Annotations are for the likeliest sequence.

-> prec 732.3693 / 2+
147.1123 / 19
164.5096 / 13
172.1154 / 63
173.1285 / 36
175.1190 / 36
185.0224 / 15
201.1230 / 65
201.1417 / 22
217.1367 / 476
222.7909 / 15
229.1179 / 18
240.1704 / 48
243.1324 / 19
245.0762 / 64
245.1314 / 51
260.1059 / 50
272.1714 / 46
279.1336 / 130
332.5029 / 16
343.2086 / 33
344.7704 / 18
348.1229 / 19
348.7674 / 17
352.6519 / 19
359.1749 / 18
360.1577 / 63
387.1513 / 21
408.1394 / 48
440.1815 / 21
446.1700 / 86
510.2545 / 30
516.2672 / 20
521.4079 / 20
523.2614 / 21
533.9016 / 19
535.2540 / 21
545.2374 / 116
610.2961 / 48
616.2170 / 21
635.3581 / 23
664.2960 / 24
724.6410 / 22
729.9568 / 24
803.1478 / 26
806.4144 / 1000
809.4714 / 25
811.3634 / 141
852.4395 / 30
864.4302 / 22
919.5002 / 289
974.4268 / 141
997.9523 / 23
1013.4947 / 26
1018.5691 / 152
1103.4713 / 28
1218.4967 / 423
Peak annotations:
y1 175.12
int. MQ 260.11
int. MQV 359.17
b4 446.17
y5 523.26
b5 545.24
y6 610.30
y8 806.41
y9 919.50
y10 1018.57
Best hit: ADMQVLPVSGGFSR (90%)
Mass error: +0.1 ppm; Intensity explained: 42%; Bond coverage: 6 of 13; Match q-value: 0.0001; Protein match: Chondroitin sulfate synthase 1 (Chsy1, Q6ZQ11); Position in protein: 596-609; Organism: Mus musculus; Stretches of unproven order: A1-Q4, P7-V8, G10-S13

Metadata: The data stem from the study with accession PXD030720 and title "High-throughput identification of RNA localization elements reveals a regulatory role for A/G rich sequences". Sample origin: Mus musculus. Experimental condition: material: RNA pull-down eluate from differentiated neuronal cell lysate; extract: desthiobiotinylated RNA affinity purification. The protease used was trypsin. Which instrument? Q Exactive HF. The software merged each recognised isotope cluster into one peak at charge 1.